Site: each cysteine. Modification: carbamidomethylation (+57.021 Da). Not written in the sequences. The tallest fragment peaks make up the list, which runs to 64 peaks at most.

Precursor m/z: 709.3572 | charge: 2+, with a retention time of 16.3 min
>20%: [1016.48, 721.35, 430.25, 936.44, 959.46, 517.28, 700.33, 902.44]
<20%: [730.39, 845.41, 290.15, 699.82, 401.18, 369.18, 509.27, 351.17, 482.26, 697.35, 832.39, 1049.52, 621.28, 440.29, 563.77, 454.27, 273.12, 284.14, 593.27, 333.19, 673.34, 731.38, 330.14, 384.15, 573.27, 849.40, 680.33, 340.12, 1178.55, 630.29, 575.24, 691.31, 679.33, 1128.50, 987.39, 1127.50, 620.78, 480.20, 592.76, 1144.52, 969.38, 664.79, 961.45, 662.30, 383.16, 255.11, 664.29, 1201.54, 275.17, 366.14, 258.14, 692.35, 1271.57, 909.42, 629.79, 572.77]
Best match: [Gln->pyro-Glu]-QKELSQPDSFQK
P(correct): 0.90
Chemical formula: C62H96N16O22 | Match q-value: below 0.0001 | Source protein: Uncharacterized protein (MXAN_3767, Q1D5X4) | Position in protein: 12-23
Labelled peaks: 721.35 [y6], 936.44 [y8], 369.18 [b3], 509.27 [y4], 351.17 [b3-H2O], 482.26 [b4], 697.35 [b6], 832.39 [y7-NH3], 1049.52 [y9], 563.77 [b10-NH3 2+], 454.27 [a4], 849.40 [y7], 680.33 [b6-NH3], 1178.55 [y10], 275.17 [y2], 258.14 [y2-NH3], 1271.57 [b11], 909.42 [b8]

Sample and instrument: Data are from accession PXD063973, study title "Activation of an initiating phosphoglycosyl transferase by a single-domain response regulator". Derived from Myxococcus xanthus DK 1622. Experimental condition: strain: DK1622 background; material: cells. The protein sample was treated with trypsin for digestion. Spectra were acquired by HCD fragmentation; the instrument was Orbitrap Exploris 480.